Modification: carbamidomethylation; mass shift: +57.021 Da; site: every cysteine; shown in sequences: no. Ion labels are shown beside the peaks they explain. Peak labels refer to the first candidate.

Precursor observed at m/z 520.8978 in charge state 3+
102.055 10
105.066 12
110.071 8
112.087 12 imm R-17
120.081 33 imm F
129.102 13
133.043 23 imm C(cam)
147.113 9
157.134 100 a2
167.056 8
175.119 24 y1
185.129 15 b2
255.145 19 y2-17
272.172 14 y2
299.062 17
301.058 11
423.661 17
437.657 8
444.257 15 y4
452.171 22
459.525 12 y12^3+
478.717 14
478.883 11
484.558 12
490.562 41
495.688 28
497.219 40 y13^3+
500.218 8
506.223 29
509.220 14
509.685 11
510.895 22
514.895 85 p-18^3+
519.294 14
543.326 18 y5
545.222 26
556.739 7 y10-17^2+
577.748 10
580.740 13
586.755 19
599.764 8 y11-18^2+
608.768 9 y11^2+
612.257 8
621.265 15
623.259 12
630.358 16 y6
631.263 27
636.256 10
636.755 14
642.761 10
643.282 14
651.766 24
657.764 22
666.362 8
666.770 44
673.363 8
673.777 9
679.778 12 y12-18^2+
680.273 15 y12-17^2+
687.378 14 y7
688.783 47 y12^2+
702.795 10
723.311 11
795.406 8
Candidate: ALCSEFQGSVATPR with a calcium ion in place of two protons (+37.947 Da); the site is not settled 90%

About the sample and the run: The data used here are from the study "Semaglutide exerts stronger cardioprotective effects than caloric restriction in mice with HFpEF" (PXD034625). organism=Mus musculus. Cleaved with trypsin. The spectra were recorded with HCD fragmentation.